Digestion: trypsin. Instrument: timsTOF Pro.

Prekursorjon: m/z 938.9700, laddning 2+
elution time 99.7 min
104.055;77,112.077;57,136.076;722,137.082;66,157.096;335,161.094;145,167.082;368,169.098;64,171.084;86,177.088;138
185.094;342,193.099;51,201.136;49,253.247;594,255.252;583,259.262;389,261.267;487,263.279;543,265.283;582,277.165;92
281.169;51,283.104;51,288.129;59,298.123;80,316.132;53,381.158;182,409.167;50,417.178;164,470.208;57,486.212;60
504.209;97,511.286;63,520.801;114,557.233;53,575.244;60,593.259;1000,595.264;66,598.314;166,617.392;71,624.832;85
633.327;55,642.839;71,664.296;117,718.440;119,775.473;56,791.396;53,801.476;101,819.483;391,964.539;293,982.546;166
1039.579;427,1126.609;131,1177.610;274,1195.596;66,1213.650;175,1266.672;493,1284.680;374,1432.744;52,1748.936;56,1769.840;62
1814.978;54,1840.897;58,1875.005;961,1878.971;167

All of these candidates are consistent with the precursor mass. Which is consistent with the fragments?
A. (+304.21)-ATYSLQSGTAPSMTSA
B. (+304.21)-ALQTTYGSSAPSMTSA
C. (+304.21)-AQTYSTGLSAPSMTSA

Answer: B ((+304.21)-ALQTTYGSSAPSMTSA). Count of matched b and y ions: 6 for A, 12 for B and 7 for C.

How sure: very strong
Peak annotations: 177.09 y2 | 409.17 y4 | 593.26 y6 | 664.30 y7 | 617.39 b3 | 718.44 b4 | 819.48 b5 | 982.55 b6 | 1039.58 b7 | 1126.61 b8 | 1213.65 b9 | 1284.68 b10 | 575.24 y6-H2O | 801.48 b5-H2O | 964.54 b6-H2O | 1266.67 b10-H2O | 1769.84 b15-H2O | 298.12 int. PSM-H2O | 316.13 int. PSM | 417.18 int. PSMT | 504.21 int. PSMTS | 104.06 imm(M) | 136.08 imm(Y)